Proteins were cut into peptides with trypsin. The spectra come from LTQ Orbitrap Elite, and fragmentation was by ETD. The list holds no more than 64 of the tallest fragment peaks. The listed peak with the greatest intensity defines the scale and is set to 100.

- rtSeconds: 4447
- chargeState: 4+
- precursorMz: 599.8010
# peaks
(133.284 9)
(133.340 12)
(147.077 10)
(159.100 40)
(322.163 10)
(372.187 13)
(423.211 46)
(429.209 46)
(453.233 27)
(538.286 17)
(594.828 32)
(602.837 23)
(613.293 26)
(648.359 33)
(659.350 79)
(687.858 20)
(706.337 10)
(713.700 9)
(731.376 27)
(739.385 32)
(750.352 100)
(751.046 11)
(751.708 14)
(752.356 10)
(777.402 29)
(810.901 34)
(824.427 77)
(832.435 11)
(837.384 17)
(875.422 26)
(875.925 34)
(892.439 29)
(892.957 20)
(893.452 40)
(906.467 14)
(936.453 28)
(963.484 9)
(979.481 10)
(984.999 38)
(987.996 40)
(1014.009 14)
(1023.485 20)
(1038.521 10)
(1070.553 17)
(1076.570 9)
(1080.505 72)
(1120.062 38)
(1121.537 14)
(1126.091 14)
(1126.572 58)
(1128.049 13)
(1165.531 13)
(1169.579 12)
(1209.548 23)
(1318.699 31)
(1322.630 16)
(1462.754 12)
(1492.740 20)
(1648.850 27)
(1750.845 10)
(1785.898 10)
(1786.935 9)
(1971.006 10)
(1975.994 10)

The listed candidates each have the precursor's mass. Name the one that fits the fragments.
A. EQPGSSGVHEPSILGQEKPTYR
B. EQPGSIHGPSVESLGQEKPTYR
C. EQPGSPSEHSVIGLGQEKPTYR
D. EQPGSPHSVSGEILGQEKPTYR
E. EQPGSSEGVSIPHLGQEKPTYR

The peptide is EQPGSPHSVSGEILGQEKPTYR (D). The matched c and z ions number 21 for A, 20 for B, 21 for C, 32 for D and 19 for E.

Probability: 0.99
Peak assignments:
147.077 c1
159.100 z1
322.163 z2
372.187 c3
423.211 z3
429.209 c4
453.233 z7(2+)
538.286 z9(2+)
594.828 z10(2+)
613.293 c6
648.359 z5
659.350 z11(2+)
687.858 z12(2+)
731.376 z13(2+)
750.352 c7
751.046 z21(3+)
777.402 z6
810.901 c16(2+)
824.427 z15(2+)
837.384 c8
875.422 c17(2+)
875.925 c17(2+) iso1
892.957 z16(2+)
893.452 z16(2+) iso1
906.467 z7+H
936.453 c9
963.484 z8+H
984.999 z18(2+)
987.996 c19(2+)
1023.485 c10
1038.521 c20(2+)
1076.570 z9+H
1080.505 c11
1120.062 c21(2+)
1209.548 c12
1318.699 z11+H
1322.630 c13
1462.754 z13+H
1492.740 c15
1648.850 z15+H